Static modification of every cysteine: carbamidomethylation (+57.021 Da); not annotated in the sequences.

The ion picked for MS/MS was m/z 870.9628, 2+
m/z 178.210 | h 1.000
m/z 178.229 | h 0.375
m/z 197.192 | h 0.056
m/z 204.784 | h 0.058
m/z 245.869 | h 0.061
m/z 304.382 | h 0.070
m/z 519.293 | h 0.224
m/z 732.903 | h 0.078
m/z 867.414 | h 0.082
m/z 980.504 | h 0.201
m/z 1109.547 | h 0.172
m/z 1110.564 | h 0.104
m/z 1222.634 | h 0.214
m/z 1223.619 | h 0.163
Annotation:
- 867.414: y7
- 980.504: y8
- 1109.547: y9
- 1222.634: y10
- 519.293: b3
Top hit: LYK(gg)LELEQTYQAK, probable
PTMs: a diglycine remnant of ubiquitin on K3; Elemental formula: C79H125N19O25; Calculated monoisotopic mass: 1739.9094 Da; Error: +0.9 ppm; Intensity explained: 31%; From protein: Lamin-B2 (LMNB2, Q03252); Protein's organism: Homo sapiens; Order not shown by the fragments: L1-K3, E7-K13

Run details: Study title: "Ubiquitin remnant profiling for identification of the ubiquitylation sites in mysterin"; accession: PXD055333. The sample comes from Homo sapiens. Recorded for this sample: strain: HEK293T; material: cells; extract: K-ε-GG ubiquitin remnant peptide enrichment. Digestion: trypsin. Setup: Orbitrap Fusion Lumos, HCD.